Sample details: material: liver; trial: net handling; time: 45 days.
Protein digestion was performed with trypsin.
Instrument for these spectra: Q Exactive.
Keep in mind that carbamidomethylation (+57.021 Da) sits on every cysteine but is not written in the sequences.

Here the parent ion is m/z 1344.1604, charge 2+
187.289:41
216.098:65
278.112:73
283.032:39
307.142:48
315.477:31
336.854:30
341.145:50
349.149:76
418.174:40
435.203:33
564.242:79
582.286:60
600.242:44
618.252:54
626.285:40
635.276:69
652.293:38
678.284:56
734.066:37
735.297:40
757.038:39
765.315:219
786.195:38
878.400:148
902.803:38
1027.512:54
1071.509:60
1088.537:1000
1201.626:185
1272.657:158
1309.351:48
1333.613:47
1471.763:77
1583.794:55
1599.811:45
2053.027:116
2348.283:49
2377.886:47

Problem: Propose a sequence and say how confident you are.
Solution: {"YNAANTPNELQQAALPLLSNEQCK": "99%"}

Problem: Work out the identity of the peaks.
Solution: 307.142 -> y2, 435.203 -> y3, 564.242 -> y4, 678.284 -> y5, 765.315 -> y6, 878.400 -> y7, 1088.537 -> y9, 1201.626 -> y10, 1272.657 -> y11, 1471.763 -> y13, 1599.811 -> y14, 2053.027 -> y18, 278.112 -> b2, 349.149 -> b3, 635.276 -> b6, 418.174 -> y3-NH3, 1071.509 -> y9-NH3, 618.252 -> b6-NH3, 216.098 -> int(NT), 341.145 -> int(PNE), 582.286 -> int(PNELQ)

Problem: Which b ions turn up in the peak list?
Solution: b2, b3 and b6.

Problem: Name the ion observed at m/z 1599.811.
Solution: The ion at m/z 1599.811 is y14, corresponding to the last 14 residues (QQAALPLLSNEQCK), charge 1+.